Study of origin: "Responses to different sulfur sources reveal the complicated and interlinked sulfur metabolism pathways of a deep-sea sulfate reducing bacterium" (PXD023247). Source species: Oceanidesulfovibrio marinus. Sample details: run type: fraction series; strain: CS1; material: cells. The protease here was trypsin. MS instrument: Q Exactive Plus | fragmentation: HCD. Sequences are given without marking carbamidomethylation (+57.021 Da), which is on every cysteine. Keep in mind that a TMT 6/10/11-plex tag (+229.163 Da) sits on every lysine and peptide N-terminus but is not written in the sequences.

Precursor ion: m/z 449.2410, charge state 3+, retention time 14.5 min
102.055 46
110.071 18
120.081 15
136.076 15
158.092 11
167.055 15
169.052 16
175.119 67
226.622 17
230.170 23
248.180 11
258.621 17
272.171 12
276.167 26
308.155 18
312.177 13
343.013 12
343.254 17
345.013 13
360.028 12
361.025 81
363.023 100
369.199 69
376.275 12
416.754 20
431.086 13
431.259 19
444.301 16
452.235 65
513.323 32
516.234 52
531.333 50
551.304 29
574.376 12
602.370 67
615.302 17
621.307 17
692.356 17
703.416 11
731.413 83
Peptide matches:
1) LTSAEVM[Oxidation]GHR 0.99
Modified residues: oxidation on M7
Calculated mass: 1344.7023 Da
Explained intensity: 64%
Bond coverage: 9 of 9
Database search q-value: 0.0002
Source protein: D-galactarate dehydratase (DQK91_14340, A0A6P1ZDD1)
Protein positions: 366-375
Residues the ladder does not order: none
Interpreted peaks: 102.055 [E immonium], 110.071 [H immonium], 158.092 [y1-NH3], 175.119 [y1], 226.622 [y4-CH4SO^2+], 230.170 [tag ion], 258.621 [y4^2+], 308.155 [y5^2+], 312.177 [y2], 343.254 [b1], 369.199 [y3], 444.301 [b2], 452.235 [y4-CH4SO], 513.323 [b3-H2O], 516.234 [y4], 531.333 [b3], 551.304 [y5-CH4SO], 574.376 [a4], 602.370 [b4], 615.302 [y5], 703.416 [a5], 731.413 [b5]